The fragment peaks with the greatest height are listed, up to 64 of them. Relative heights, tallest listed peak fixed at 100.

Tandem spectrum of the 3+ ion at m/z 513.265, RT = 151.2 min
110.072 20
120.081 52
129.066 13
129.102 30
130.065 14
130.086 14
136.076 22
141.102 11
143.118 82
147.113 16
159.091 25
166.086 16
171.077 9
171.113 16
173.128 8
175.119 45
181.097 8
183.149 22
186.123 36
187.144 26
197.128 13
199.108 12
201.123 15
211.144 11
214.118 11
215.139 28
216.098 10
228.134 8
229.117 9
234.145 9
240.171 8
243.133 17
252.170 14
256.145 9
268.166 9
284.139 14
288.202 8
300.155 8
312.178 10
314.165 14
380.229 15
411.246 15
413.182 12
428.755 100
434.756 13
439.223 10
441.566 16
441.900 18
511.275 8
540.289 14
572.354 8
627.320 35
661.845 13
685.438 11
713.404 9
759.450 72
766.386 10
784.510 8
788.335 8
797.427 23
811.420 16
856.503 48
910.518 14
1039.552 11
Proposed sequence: AGSPWELGVTEVHR
P(correct): 0.99
Formula: C68H104N20O21 | Matched intensity: 21% | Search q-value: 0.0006 | Residues the ladder does not order: A1-G2, P4-W5, G8-T10
Annotated peaks:
110.072	immonium H
129.066	b2
159.091	immonium W
175.119	y1
216.098	b3
312.178	y2
411.246	y3
441.566	y11³⁺
441.900	y11³⁺ isotope
511.275	y9-H2O²⁺
540.289	y4
661.845	y11²⁺
797.427	y7
910.518	y8
1039.552	y9

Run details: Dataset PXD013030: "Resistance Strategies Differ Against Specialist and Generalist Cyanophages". Sample conditions: organism: Synechococcus; treatment: cyanophage infection. Proteolytic enzyme: trypsin. Instrument: Q Exactive, HCD.